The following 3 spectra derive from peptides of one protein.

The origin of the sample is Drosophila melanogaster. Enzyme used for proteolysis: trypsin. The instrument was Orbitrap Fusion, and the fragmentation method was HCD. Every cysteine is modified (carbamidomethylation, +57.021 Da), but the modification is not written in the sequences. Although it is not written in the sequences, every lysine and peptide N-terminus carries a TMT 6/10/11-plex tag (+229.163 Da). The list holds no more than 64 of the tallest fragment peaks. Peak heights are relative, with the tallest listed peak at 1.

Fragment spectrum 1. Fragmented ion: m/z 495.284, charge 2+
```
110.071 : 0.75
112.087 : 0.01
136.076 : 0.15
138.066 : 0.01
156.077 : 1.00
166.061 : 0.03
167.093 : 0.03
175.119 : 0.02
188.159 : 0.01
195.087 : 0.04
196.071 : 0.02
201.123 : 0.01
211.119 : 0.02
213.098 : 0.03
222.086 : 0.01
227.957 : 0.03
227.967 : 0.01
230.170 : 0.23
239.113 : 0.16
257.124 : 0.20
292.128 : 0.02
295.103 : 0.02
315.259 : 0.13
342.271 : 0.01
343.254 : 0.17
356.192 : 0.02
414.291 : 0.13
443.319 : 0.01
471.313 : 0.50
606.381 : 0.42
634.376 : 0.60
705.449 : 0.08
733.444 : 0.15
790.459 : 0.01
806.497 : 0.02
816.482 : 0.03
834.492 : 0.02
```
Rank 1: IAGYVTH
Estimated probability: 0.99
Peaks accounted for:
mz,ion
110.071,imm H
136.076,imm Y
138.066,y1-H2O
156.077,y1
201.123,internal VT
230.170,intact tag
239.113,y2-H2O
257.124,y2
292.128,internal AGY
315.259,a1
343.254,b1
356.192,y3
414.291,b2
443.319,a3
471.313,b3
606.381,a4
634.376,b4
705.449,a5
733.444,b5
806.497,a6
816.482,b6-H2O
834.492,b6

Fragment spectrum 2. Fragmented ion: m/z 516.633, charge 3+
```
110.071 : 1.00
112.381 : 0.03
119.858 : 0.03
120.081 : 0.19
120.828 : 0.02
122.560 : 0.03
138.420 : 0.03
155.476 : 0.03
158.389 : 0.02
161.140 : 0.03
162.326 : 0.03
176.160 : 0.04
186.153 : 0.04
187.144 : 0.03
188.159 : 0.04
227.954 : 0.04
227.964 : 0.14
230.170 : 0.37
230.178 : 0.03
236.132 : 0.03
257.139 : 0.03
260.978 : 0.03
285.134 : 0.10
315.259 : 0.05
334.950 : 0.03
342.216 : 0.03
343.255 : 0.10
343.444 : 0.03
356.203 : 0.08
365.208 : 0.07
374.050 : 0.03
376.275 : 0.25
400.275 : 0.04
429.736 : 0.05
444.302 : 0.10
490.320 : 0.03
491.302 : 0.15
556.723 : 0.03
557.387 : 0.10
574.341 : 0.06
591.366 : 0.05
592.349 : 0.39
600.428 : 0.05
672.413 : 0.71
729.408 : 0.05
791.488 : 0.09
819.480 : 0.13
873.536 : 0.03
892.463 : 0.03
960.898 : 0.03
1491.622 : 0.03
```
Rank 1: LTLDFHTN(+0.98)K
Estimated probability: 0.99
Peaks accounted for:
mz,ion
110.071,imm H
120.081,imm F
230.170,intact tag
257.139,internal FH-CO
285.134,internal FH
315.259,a1
343.255,b1
356.203,y4-H2O++
365.208,y4++
376.275,y1
429.736,y5-H2O++
444.302,b2
491.302,y2
557.387,b3
574.341,y3-H2O
592.349,y3
672.413,b4
729.408,y4
791.488,a5
819.480,b5

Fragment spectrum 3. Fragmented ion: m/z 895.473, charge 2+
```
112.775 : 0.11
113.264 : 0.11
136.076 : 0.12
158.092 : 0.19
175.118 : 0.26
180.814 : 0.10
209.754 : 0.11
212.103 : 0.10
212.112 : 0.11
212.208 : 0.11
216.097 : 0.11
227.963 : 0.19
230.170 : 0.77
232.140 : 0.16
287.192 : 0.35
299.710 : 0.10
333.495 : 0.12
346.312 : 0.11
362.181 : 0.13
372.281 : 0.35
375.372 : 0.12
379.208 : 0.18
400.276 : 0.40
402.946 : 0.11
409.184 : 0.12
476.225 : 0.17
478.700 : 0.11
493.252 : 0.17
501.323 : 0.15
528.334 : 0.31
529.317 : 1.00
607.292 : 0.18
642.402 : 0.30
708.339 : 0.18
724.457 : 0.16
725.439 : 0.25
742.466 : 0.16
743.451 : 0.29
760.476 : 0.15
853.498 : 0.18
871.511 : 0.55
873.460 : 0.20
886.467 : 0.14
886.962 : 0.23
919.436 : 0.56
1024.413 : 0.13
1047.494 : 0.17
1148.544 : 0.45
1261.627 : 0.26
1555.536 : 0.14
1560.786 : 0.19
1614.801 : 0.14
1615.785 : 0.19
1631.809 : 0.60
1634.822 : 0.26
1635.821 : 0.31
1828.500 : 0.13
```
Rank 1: GLQ(+0.98)LTQPNTNNFGR
Estimated probability: 0.99
Peaks accounted for:
mz,ion
158.092,y1-NH3
175.118,y1
212.103,internal PN
216.097,internal NT
230.170,intact tag
232.140,y2
287.192,b1
362.181,y3-NH3
372.281,a2
379.208,y3
400.276,b2
476.225,y4-NH3
493.252,y4
501.323,a3
529.317,b3
607.292,y5
642.402,b4
708.339,y6
725.439,b5-H2O
743.451,b5
853.498,b6-H2O
871.511,b6
886.467,p-H2O++
886.962,p-NH3++
919.436,y8
1047.494,y9
1148.544,y10
1261.627,y11

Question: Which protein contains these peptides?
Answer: Small ribosomal subunit protein eS17 (RpS17, P17704).

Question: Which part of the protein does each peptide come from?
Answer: LTLDFHTNK (24-32), IAGYVTH (50-56), GLQLTQPNTNNFGR (116-129).

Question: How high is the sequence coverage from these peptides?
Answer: Of 131 residues, they cover 30 (23%).